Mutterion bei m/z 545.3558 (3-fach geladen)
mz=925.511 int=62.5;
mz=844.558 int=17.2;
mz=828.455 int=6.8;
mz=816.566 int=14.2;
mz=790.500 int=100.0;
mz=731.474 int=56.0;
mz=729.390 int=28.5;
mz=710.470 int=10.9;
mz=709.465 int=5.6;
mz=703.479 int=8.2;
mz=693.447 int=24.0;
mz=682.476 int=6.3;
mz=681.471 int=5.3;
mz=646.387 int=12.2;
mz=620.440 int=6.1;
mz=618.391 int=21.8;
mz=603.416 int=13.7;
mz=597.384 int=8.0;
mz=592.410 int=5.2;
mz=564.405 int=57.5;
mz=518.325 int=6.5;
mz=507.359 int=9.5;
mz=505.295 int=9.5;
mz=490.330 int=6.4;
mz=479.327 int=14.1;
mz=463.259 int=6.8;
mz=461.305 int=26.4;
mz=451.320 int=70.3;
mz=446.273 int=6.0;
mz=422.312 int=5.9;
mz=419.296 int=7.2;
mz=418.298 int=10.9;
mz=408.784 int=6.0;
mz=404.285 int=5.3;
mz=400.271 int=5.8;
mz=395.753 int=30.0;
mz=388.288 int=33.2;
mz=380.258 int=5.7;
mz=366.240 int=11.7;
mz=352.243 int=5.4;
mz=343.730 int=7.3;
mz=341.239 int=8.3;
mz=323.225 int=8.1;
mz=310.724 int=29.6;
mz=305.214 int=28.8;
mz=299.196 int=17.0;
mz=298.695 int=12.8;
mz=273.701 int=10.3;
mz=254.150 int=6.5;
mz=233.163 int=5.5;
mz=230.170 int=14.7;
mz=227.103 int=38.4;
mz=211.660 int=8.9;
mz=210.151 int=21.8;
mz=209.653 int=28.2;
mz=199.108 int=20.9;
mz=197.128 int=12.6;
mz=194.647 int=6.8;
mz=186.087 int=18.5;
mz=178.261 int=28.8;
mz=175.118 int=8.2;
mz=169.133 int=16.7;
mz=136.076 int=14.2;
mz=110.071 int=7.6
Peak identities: 273.701: b(2)++, 305.214: whole tag, 366.240: b(4)++, 395.753: y(4)++, 451.320: y(1), 564.405: y(2), 603.416: b(3), 618.391: int. K[TMTpro]GQ, 693.447: y(3), 703.479: a(4), 731.474: b(4), 790.500: y(4), 816.566: a(5), 844.558: b(5)
Best candidate: LK[TMTpro]GQIPEIK[TMTpro]
Conf.: 0.99
Modified residues: a TMTpro tag on K2 and a TMTpro tag on K9; Calculated mass: 1633.0424 Da; Explained intensity: 41%; Bond coverage: 7 of 8; Source protein: Prefoldin subunit 3 (Vbp1, P61759); Position in protein: 73-81; Taxon: Mus musculus; Neutral mass: 1633.046 Da; Order not fixed by the main ion series: L1-K2

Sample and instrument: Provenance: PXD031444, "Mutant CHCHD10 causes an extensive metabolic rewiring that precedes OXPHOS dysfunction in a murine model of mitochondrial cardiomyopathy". The sample was sourced from Mus musculus. Protease: trypsin. Fragmentation was carried out by HCD, with Orbitrap Fusion Lumos as the instrument.